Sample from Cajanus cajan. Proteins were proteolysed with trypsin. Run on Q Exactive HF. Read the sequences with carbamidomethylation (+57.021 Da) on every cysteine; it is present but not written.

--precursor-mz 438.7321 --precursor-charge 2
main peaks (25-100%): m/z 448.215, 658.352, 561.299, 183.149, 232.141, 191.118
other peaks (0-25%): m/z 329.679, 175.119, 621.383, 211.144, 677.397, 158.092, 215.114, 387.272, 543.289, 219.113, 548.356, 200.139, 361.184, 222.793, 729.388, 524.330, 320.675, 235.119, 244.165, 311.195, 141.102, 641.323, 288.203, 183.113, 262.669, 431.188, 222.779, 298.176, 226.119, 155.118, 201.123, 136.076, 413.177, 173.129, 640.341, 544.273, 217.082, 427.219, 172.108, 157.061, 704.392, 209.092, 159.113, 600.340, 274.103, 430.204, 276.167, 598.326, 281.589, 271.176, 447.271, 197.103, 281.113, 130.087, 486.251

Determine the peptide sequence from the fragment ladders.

The precursor ion (m/z 438.7321, charge 2+) has a neutral mass of 875.450 Da.

Series: y; read from: C-terminus; start: water plus a proton (19.018):
y1 175.119: +156.101 = R
y2 232.141: +57.022 = G
y3 361.184: +129.043 = E
y4 448.215: +87.031 = S
y5 561.299: +113.084 = L/I
y6 658.352: +97.053 = P
y7 729.388: +71.036 = A
Beyond the last y ion, up to the whole peptide (MH+): 147.07 = F

Answer: the peptide is FAPLSEGR, with calculated mass 875.450 Da. The steps do not tell L from I, so the letters chosen there are not shown by the ladders.

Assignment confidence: very high
Explained peaks: 158.092 y1-NH3 | 173.129 internal LS-CO | 175.119 y1 | 183.113 internal LS-H2O | 183.149 internal PL-CO | 191.118 a2 | 201.123 internal LS | 211.144 internal PL | 215.114 y2-NH3 | 217.082 internal SE | 219.113 b2 | 232.141 y2 | 274.103 internal SEG | 298.176 internal PLS | 320.675 y6-H2O++ | 329.679 y6++ | 361.184 y3 | 427.219 internal PLSE | 430.204 y4-H2O | 431.188 y4-NH3 | 448.215 y4 | 543.289 y5-H2O | 544.273 y5-NH3 | 561.299 y5 | 640.341 y6-H2O | 641.323 y6-NH3 | 658.352 y6 | 729.388 y7